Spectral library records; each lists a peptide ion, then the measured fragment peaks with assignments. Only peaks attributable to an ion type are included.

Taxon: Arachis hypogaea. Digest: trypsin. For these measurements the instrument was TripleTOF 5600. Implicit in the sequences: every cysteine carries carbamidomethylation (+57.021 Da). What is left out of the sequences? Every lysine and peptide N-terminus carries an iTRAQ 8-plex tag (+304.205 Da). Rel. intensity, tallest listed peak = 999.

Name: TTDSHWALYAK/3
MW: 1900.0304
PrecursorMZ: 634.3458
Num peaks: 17
110.072 999 immonium H
136.076 975 immonium Y
159.093 778 immonium W
406.257 250 b1
522.358 558 y2
622.336 427 b3
681.354 242 b9-H2O^2+
685.431 384 y3
690.339 291 b9^2+
709.359 369 b4
828.409 159 b5-H2O
846.418 382 b5
869.555 227 y5
1004.516 202 a6
1032.505 438 b6
1103.533 397 b7
1216.627 208 b8
Certainty: 99%

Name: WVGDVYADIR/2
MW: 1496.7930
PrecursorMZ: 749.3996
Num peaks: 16
136.075 81 immonium Y
175.121 190 y1
288.202 667 y2
463.294 76 a1
491.291 166 b1
562.356 44 a2
590.368 138 b2
647.389 50 b3
736.389 86 y6
740.394 49 precursor-H2O^2+
762.417 82 b4
861.469 58 b5
908.447 94 y8
1007.504 188 y9
1210.592 148 b8
1497.788 999 precursor
Certainty: 99%

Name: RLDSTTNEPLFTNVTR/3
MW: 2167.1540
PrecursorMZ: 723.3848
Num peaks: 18
175.121 431 y1
345.209 161 b3^2+
489.772 161 b6^2+
546.795 353 b7^2+
573.297 384 y5-NH3
590.326 322 y5
672.401 162 b3-NH3
689.428 489 b3
717.717 142 precursor-NH3^3+
737.400 569 y6
850.492 379 y7
947.530 999 y8
960.528 241 b6-H2O
1092.576 168 b7
1190.628 247 y10
1193.646 337 a8
1204.604 282 b8-NH3
1221.649 135 b8
Certainty: 99%

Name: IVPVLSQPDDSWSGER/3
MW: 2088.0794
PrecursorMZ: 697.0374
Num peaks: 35
101.072 22 immonium Q
159.092 84 immonium W
169.135 118 VP-CO internal
175.120 114 y1
197.129 102 VP internal
213.088 57 PD internal
216.100 51 y4-NH3^2+
305.211 148 cleaved tag
310.210 30 PVL internal
328.115 90 PDD internal
344.158 28 y3-NH3
361.182 46 y3
390.297 101 a1
415.144 43 PDDS internal
418.296 802 b1
431.186 40 y4-NH3
448.219 98 y4
489.363 69 a2
517.363 999 b2
614.415 100 b3
634.299 60 y5
703.325 22 y6-H2O
713.482 397 b4
721.325 330 y6
818.339 19 y7-H2O
826.557 44 b5
836.360 182 y7
895.582 33 b6-H2O
913.591 22 b6
951.383 124 y8
1031.416 25 y9-NH3
1048.433 720 y9
1158.469 21 y10-H2O
1159.465 39 y10-NH3
1263.538 42 y11
Certainty: 99%

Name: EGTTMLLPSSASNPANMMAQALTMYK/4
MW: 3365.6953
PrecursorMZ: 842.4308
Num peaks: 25
104.053 171 immonium M
136.074 151 immonium Y
283.140 383 NPA internal
305.210 106 cleaved tag
331.145 84 MAQ internal
343.159 130 PSSA internal
414.182 261 PANM internal
434.256 295 b1
451.316 743 y1
592.326 176 b3
614.379 487 y2
616.257 114 PANMMA internal
675.359 624 b4-H2O
693.368 865 b4
745.436 119 y3
796.415 151 a5
806.402 170 b5-H2O
824.405 916 b5
846.481 233 y4
909.502 81 a6
937.489 999 b6
959.538 148 y5
1030.590 81 y6
1050.578 741 b7
1229.688 90 y8
Certainty: 99%

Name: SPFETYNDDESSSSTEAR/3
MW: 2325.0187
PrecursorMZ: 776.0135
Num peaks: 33
136.075 645 immonium Y
158.091 75 y1-NH3
175.120 208 y1
217.135 128 PF-CO internal
229.130 80 y2-NH3
245.130 52 PF internal
246.158 330 y2
305.212 85 cleaved tag
364.246 80 a1
375.195 78 y3
392.245 999 b1
476.240 115 y4
545.273 47 y5-H2O
563.280 184 y5
608.377 101 a3
636.359 307 b3
650.317 198 y6
719.328 62 y7-H2O
737.338 444 y7
737.416 85 a4
747.399 45 b4-H2O
765.399 250 b4
824.380 443 y8
848.444 191 b5-H2O
866.466 132 b5
953.401 174 y9
1050.439 52 y10-H2O
1068.463 118 y10
1165.460 56 y11-H2O
1183.487 155 y11
1280.480 80 y12-NH3
1297.529 66 y12
1460.557 47 y13
Certainty: 99%